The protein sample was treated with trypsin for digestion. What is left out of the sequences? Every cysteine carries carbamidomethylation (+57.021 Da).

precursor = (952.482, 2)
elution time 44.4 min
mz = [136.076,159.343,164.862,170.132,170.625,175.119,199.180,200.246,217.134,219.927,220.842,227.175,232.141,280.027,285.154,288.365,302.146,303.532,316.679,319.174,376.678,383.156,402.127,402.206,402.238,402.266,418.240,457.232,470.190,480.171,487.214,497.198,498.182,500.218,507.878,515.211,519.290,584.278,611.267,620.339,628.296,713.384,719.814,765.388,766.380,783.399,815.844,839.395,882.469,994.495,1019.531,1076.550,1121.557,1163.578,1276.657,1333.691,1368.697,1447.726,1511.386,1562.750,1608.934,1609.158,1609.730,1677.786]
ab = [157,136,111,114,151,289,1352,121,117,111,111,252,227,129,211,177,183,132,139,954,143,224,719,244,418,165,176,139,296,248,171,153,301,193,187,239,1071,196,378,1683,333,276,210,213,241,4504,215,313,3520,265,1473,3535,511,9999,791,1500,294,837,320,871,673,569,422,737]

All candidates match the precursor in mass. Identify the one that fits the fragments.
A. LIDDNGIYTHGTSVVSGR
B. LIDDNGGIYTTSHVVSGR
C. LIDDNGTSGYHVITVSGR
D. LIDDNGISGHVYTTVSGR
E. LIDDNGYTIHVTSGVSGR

Option D. Matched b and y ions per candidate: 14 for A, 14 for B, 14 for C, 21 for D and 13 for E.

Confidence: near certain
Assigned peaks: y1 175.12, y2 232.14, y3 319.17, y4 418.24, y5 519.29, y6 620.34, y7 783.40, y8 882.47, y9 1019.53, y10 1076.55, y11 1163.58, y12 1276.66, y13 1333.69, y14 1447.73, y15 1562.75, y16 1677.79, y16++ 839.40, b2 227.18, b4 457.23, b6 628.30, b11 1121.56, y3-NH3 302.15, y7-H2O 765.39, y7-NH3 766.38, b6-NH3 611.27, a2 199.18, int(NGI) 285.15, int(DDNG) 402.13, imm. Y 136.08